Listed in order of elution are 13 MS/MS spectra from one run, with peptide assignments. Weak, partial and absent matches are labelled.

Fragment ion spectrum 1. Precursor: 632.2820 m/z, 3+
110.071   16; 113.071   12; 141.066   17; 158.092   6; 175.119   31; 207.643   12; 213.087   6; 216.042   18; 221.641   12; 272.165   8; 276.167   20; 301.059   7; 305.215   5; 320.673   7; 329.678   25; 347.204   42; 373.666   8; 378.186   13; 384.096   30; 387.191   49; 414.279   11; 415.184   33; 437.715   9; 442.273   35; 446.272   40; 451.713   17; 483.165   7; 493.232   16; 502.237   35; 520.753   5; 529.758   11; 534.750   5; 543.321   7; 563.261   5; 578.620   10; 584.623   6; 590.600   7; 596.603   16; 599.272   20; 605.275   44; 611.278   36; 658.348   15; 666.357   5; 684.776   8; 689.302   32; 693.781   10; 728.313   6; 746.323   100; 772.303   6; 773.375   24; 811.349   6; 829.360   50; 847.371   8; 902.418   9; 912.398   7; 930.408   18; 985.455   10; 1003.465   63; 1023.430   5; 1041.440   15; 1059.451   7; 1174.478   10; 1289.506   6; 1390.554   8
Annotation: none made
Top candidate: unassigned

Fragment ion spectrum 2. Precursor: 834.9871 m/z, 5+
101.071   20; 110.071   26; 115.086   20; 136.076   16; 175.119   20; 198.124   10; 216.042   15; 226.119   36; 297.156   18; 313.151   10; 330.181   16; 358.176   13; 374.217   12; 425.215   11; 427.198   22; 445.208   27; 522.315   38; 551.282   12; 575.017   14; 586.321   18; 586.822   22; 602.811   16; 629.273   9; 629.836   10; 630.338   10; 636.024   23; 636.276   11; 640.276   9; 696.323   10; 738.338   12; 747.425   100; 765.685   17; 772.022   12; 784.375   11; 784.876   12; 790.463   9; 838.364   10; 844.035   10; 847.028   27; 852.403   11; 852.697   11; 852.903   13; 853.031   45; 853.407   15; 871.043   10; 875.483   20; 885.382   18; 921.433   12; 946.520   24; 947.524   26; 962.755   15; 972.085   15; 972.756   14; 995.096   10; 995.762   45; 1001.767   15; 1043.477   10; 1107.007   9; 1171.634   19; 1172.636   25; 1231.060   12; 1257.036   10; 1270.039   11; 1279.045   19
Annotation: 175.119 = y1, 522.315 = y4, 747.425 = y6, 374.217 = y6(2+), 875.483 = y7, 946.520 = y8, 1171.634 = y10, 586.321 = y10(2+), 629.836 = y11(2+), 602.811 = b8(2+), 852.403 = b13(2+), 852.697 = b19(3+), 1270.039 = b19-NH3(2+), 1043.477 = parent(4+), 297.156 = int PQA, 313.151 = int SPQ, 358.176 = int PPY, 425.215 = int PQAQ, 445.208 = int PPYS, 101.071 = Imm-Q, 110.071 = Imm-H, 136.076 = Imm-Y, 216.042 = Imm-Y(ph), 586.822 = y10(2+) isotope, 630.338 = y11(2+) isotope, 852.903 = b13(2+) isotope, 853.407 = b13(2+) 2nd isotope, 947.524 = y8 isotope, 1172.636 = y10 isotope
Top candidate: [TMTpro]-SSEPVREDSSGMHHENQTY[Phospho]PPYSPQAQPQPIHR [about even]; [TMTpro]-SSEPVREDSSGMHHENQTYPPY[Phospho]SPQAQPQPIHR [less likely]
Localization is not certain.

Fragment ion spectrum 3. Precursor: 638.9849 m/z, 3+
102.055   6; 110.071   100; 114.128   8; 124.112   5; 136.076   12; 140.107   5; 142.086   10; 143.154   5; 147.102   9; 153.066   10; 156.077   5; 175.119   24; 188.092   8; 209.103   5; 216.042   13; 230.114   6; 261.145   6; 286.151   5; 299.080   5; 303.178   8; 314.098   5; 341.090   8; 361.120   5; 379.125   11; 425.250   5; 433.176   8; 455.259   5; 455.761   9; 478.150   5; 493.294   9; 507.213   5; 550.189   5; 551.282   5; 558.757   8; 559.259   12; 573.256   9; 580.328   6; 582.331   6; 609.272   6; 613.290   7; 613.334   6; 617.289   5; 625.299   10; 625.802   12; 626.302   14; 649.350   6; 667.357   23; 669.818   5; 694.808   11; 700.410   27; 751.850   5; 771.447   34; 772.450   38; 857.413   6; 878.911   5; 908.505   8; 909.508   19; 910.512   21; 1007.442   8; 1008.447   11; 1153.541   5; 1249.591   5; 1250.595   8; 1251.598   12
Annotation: 175.119 = y1, 303.178 = y2, 700.410 = y6, 771.447 = y7, 908.505 = y8, 493.294 = b2, 580.328 = b3, 667.357 = b4, 1007.442 = b6, 286.151 = y2-NH3, 649.350 = b4-H2O, 478.150 = int PY[Phospho]H, 110.071 = Imm-H, 136.076 = Imm-Y, 216.042 = Imm-Y(ph)
Top candidate: [TMTpro]-STSSPY[Phospho]HAGNLLQR [almost certain]

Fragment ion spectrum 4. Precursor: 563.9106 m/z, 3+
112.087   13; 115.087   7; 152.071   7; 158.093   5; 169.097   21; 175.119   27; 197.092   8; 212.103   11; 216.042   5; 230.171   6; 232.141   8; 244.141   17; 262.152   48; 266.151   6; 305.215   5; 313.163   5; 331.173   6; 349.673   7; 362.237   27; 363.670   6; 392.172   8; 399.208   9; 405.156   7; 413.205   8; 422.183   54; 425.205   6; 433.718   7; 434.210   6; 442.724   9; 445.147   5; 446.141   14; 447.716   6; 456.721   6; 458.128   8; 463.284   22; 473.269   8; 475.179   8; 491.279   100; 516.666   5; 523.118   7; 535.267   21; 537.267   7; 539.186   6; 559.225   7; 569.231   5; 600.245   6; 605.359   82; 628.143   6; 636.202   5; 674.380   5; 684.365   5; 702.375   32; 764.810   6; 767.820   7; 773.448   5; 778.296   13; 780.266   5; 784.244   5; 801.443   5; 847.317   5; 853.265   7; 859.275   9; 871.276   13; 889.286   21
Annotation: none made
Top candidate: no reliable match

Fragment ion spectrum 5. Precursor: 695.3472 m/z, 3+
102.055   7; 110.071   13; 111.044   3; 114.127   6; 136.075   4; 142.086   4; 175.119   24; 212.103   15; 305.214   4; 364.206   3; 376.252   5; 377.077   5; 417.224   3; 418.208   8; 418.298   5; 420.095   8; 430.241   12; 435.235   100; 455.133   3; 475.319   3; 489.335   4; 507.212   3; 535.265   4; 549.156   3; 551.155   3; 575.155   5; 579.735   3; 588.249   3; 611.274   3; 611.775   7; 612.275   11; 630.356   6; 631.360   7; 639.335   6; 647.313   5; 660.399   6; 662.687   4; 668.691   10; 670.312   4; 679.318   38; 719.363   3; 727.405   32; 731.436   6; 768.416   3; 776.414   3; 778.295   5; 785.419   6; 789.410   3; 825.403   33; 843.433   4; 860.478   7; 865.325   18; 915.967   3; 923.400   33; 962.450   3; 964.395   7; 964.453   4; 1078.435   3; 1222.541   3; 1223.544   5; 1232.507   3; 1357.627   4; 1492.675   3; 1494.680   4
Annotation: 175.119 = y1, 435.235 = y3, 647.313 = y5, 1357.627 = y10, 679.318 = y10(2+), 418.298 = b1, 475.319 = b2, 727.405 = b4, 364.206 = b4(2+), 719.363 = b9(2+), 825.403 = b11(2+), 417.224 = y3-H2O, 418.208 = y3-NH3, 843.433 = y7-H3PO4, 923.400 = y7-H2O, 670.312 = y10-H2O(2+), 776.414 = b11-H3PO4(2+), 662.687 = parent-H3PO4(3+), 110.071 = Imm-H, 136.075 = Imm-Y, 305.214 = cleaved tag
Top candidate: [TMTpro]-LGHDPYRLT[Phospho]PDPYR [about even]; [TMTpro]-LGHDPY[Phospho]RLTPDPYR [about even]
Localization is not certain.

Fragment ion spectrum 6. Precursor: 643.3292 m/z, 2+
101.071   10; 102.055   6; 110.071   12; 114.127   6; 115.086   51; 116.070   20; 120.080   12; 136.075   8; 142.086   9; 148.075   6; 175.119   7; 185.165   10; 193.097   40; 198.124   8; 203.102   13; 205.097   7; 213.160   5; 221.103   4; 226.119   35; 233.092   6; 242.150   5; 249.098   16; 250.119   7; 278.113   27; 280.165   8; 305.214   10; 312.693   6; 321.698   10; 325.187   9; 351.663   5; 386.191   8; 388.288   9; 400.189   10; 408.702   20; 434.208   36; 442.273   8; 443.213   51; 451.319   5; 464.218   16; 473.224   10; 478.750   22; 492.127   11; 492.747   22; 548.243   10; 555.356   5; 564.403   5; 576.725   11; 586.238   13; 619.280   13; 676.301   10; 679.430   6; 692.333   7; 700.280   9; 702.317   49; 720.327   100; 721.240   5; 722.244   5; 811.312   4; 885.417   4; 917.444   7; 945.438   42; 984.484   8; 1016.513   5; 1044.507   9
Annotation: 116.070 = y1, 203.102 = y2, 442.273 = b1, 555.356 = b2, 885.417 = b4, 443.213 = b4(2+), 984.484 = b5, 492.747 = b5(2+), 434.208 = b4-H2O(2+), 110.071 = Imm-H, 136.075 = Imm-Y, 305.214 = cleaved tag
Top candidate: [TMTpro]-HLSY[Phospho]VVSP [almost certain]

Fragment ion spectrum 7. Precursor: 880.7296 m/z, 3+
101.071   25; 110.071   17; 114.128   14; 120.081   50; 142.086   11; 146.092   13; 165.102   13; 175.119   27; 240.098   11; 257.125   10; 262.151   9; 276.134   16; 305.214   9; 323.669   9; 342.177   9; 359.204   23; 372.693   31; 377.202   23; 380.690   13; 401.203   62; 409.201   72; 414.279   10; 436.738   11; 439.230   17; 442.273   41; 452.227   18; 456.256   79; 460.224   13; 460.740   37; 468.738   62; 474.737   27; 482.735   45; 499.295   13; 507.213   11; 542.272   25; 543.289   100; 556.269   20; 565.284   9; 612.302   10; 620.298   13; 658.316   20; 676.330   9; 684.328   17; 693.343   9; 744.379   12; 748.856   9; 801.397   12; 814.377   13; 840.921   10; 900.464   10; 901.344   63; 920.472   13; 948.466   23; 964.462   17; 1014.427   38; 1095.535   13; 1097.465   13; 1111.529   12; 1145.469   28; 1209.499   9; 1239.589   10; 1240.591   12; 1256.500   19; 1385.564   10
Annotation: 175.119 = y1, 262.151 = y2, 359.204 = y3, 456.256 = y4, 543.289 = y5, 658.316 = y6, 901.344 = y7, 1014.427 = y8, 1145.469 = y9, 442.273 = b1, 499.295 = b2, 323.669 = b3(2+), 380.690 = b4(2+), 409.201 = b5(2+), 964.462 = b6, 482.735 = b6(2+), 1111.529 = b7, 556.269 = b7(2+), 1239.589 = b8, 620.298 = b8(2+), 684.328 = b9(2+), 342.177 = y3-NH3, 439.230 = y4-NH3, 1256.500 = y10-NH3, 900.464 = b6-CH4SO, 414.279 = a1, 257.125 = int QQ, 276.134 = int FQ, 101.071 = Imm-Q, 110.071 = Imm-H, 120.081 = Imm-F, 305.214 = cleaved tag, 1240.591 = b8 isotope
Top candidate: [TMTpro]-HGM[Oxidation]NGFFQQQMIY[Phospho]DSPPSR [almost certain]

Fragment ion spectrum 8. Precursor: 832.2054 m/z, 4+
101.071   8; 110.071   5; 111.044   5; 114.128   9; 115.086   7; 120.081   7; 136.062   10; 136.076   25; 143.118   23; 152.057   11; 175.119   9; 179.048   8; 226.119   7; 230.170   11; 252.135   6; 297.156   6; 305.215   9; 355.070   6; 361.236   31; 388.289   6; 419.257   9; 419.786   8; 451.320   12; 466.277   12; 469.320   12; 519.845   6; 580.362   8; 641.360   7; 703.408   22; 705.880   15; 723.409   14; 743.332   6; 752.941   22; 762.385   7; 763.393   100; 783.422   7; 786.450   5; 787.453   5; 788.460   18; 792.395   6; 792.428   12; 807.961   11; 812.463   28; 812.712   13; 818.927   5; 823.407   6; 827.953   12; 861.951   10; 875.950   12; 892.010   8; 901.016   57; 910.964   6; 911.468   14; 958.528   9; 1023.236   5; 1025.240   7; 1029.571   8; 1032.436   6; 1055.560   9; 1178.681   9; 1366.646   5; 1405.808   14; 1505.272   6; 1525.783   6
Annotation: 451.320 = y1, 361.236 = y3(2+), 1178.681 = y8, 1405.808 = y11, 703.408 = y11(2+), 752.941 = y12(2+), 788.460 = y13(2+), 901.016 = y15(2+), 958.528 = y16(2+), 419.786 = b2(2+), 469.320 = b3(2+), 519.845 = b4(2+), 641.360 = b5(2+), 705.880 = b6(2+), 1525.783 = b7, 763.393 = b7(2+), 875.950 = b9(2+), 911.468 = b10(2+), 892.010 = y15-H2O(2+), 827.953 = parent-NH3(4+), 226.119 = int PQ, 297.156 = int PQA, 101.071 = Imm-Q, 136.076 = Imm-Y, 305.215 = cleaved tag
Top candidate: [TMTpro]-K[TMTpro]TVTY[Phospho]EDPQAVGGLASALDNRK[TMTpro] [almost certain]

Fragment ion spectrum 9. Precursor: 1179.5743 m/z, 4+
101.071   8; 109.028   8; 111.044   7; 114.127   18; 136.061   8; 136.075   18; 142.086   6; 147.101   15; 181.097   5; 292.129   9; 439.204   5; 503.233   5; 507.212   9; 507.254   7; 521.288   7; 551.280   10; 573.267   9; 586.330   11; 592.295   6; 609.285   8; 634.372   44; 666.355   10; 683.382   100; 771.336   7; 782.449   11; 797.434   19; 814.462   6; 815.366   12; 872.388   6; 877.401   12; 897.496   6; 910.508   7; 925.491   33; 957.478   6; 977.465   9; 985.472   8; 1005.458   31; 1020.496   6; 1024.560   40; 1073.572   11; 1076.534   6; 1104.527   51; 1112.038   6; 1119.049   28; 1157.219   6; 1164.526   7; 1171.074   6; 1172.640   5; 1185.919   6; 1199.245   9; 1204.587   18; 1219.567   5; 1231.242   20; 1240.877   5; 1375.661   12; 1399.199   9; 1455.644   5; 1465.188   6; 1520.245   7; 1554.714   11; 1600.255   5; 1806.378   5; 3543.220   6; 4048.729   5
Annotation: 586.330 = y5, 683.382 = y6, 782.449 = y7, 910.508 = y8, 1073.572 = y9, 1172.640 = y10, 1119.049 = y20(2+), 1399.199 = y25(2+), 1520.245 = y27(2+), 1806.378 = y32(2+), 1204.587 = y32(3+), 521.288 = b2, 634.372 = b3, 877.401 = b4, 1005.458 = b5, 1104.527 = b6, 666.355 = y6-NH3, 977.465 = a5, 1076.534 = a6, 292.129 = int YQ, 573.267 = int PPSYQ, 101.071 = Imm-Q, 136.075 = Imm-Y
Top candidate: [TMTpro]-DTIY[Phospho]QVPPSYQNQGIYQVPTGHGTQEQEVYQVPPSVQR [highly likely]

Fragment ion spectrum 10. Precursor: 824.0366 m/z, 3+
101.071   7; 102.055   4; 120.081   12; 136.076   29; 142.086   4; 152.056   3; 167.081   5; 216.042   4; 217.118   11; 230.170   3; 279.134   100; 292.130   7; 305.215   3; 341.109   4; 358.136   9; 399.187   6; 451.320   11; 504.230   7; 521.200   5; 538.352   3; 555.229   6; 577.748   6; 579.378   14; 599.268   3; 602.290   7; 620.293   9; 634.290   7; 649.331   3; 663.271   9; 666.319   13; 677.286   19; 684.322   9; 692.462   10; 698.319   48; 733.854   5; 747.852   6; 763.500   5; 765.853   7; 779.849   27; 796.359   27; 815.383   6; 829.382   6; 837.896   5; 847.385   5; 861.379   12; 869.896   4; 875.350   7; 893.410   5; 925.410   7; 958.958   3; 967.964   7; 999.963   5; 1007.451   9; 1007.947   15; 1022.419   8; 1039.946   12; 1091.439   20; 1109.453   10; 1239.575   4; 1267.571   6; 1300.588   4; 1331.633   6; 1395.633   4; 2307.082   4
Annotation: 279.134 = y2, 1007.451 = b5, 504.230 = b5(2+), 577.748 = b6(2+), 1267.571 = b7, 634.290 = b7(2+), 1395.633 = b8, 698.319 = b8(2+), 779.849 = b9(2+), 861.379 = b10(2+), 925.410 = b11(2+), 1039.946 = b13(2+), 1331.633 = b8-CH4SO, 1239.575 = a7, 292.130 = int QY, 358.136 = int QND, 521.200 = int YQND, 101.071 = Imm-Q, 136.076 = Imm-Y, 216.042 = Imm-Y(ph), 305.215 = cleaved tag
Top candidate: [TMTpro]-SRTY[Phospho]DM[Oxidation]IQYYQNDIPY [almost certain]

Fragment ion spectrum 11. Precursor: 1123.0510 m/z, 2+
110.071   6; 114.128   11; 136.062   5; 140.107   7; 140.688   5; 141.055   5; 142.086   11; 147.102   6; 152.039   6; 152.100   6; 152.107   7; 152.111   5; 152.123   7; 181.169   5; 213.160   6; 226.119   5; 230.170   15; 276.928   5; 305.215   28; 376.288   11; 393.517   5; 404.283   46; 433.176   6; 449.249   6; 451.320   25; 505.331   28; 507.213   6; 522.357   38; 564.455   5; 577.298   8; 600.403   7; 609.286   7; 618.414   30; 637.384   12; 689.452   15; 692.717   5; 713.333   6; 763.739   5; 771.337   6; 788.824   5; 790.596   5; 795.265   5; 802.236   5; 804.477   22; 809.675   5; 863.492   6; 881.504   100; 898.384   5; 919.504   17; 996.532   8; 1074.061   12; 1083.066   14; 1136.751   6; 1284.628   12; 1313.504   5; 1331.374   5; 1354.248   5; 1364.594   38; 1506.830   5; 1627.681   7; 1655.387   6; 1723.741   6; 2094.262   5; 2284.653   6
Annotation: 451.320 = y1, 522.357 = y2, 637.384 = y3, 881.504 = y5, 996.532 = y6, 1627.681 = y11, 404.283 = b1, 505.331 = b2, 618.414 = b3, 689.452 = b4, 804.477 = b5, 919.504 = b6, 1364.594 = b9, 1723.741 = b12, 863.492 = y5-H2O, 600.403 = b3-H2O, 376.288 = a1, 1074.061 = parent-H3PO4(2+), 305.215 = cleaved tag
Top candidate: [TMTpro]-VTIADDY[Phospho]SDPFDAK[TMTpro] [almost certain]

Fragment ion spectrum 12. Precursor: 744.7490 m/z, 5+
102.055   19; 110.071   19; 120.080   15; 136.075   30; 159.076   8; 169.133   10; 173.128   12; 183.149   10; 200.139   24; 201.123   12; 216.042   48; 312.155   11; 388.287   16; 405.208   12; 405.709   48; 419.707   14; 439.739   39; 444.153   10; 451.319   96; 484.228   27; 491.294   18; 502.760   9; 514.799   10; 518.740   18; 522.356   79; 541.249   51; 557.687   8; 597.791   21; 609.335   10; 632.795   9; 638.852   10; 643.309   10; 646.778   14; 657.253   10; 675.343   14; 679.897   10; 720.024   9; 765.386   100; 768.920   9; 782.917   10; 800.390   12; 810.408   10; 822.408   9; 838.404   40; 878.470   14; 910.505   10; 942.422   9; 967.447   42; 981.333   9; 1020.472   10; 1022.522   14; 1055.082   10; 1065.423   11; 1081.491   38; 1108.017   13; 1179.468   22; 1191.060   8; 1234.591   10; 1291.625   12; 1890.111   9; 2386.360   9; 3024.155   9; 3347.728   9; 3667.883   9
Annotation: 451.319 = y1, 522.356 = y2, 765.386 = y3, 878.470 = y4, 439.739 = y4(2+), 1022.522 = y6, 810.408 = y12(2+), 491.294 = b1, 1065.423 = b5, 1179.468 = b6, 502.760 = y6-H2O(2+), 675.343 = b3-H3PO4, 838.404 = b4-H3PO4, 967.447 = b5-H3PO4, 1081.491 = b6-H3PO4, 159.076 = int SA, 173.128 = int LS-CO, 201.123 = int LS, 312.155 = int PVD, 444.153 = int SLY[Phospho], 102.055 = Imm-E, 110.071 = Imm-H, 136.075 = Imm-Y, 216.042 = Imm-Y(ph)
Top candidate: [TMTpro]-WDS[Phospho]YENLSADGEVLHTQGPVDGSLY[Phospho]AK[TMTpro] [highly likely]

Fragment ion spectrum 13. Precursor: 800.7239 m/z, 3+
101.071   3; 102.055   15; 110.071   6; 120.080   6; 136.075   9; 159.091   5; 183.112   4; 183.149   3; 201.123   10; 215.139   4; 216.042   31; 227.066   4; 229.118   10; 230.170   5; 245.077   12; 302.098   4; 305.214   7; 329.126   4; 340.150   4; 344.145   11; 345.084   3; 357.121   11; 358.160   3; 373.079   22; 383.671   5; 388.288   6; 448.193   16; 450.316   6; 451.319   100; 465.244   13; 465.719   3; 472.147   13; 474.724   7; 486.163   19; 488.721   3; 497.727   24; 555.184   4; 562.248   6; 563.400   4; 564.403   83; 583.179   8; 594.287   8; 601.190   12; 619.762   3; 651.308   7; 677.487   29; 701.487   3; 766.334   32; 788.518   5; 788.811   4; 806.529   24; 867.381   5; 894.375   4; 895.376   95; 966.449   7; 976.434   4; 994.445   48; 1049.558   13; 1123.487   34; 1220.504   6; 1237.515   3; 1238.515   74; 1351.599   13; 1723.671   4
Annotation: 451.319 = y1, 564.403 = y2, 677.487 = y3, 806.529 = y4, 1049.558 = y5, 465.244 = b1, 594.287 = b2, 651.308 = b3, 766.334 = b4, 895.376 = b5, 994.445 = b6, 1123.487 = b7, 1238.515 = b8, 1351.599 = b9, 1723.671 = b11, 788.518 = y4-H2O, 976.434 = b6-H2O, 1220.504 = b8-H2O, 867.381 = a5, 966.449 = a6, 201.123 = int EV-CO, 227.066 = int DE-H2O, 229.118 = int EV, 245.077 = int DE, 302.098 = int EGD, 329.126 = int LY[Phospho]-CO, 340.150 = int EVE-H2O, 344.145 = int DEV, 345.084 = int Y[Phospho]E-CO, 357.121 = int LY[Phospho], 358.160 = int EVE, 373.079 = int Y[Phospho]E, 472.147 = int DLY[Phospho], 486.163 = int LY[Phospho]E, 601.190 = int EDLY[Phospho], 102.055 = Imm-E, 136.075 = Imm-Y, 216.042 = Imm-Y(ph), 305.214 = cleaved tag
Top candidate: [TMTpro]-C[Carbamidomethyl]EGDEVEDLY[Phospho]ELLK[TMTpro] [almost certain]

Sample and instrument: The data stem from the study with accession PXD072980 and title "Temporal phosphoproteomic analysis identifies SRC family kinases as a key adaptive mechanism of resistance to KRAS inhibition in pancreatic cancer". Sample source (organism): Homo sapiens. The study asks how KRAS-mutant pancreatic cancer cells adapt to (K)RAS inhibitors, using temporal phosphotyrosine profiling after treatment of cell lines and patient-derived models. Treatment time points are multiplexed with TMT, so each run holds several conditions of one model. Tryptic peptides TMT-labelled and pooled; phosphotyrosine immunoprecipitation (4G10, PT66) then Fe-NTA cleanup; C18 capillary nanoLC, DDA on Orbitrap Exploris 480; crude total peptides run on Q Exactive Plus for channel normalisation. The enzyme used for digestion was trypsin. Instrument and fragmentation method: Orbitrap Exploris 480, HCD.